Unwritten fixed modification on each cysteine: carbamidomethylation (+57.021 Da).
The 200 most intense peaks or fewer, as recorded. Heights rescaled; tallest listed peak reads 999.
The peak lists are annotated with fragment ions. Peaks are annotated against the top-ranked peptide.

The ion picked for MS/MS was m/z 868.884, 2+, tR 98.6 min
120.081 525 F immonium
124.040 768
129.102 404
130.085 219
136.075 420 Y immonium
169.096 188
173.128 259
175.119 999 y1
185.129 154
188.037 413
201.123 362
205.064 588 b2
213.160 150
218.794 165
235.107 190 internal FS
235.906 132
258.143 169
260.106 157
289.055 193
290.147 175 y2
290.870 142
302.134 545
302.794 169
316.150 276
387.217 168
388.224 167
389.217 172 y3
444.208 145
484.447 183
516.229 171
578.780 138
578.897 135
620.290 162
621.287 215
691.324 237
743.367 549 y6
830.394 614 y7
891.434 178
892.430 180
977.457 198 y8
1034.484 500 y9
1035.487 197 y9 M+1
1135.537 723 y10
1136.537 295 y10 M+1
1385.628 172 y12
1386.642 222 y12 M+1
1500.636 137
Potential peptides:
1. GM(+15.99)FSYTGFSPEQVDR (99%)
Molecular formula: C76H109N19O26S | Calculated mass: 1735.7512 Da | Matched intensity: 48% | Cleavages seen: 10 of 14 | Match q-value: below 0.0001 | Species: Proteus mirabilis

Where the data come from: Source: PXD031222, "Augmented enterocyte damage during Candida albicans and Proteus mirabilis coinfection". Species in the dataset: Candida albicans and Proteus mirabilis HI4320. The sample: strain: HI4320; medium: KBM cell culture medium; treatment: none (unconditioned medium); time: 5 h. The peptides come from proteins digested with trypsin. Data acquired on Q Exactive HF.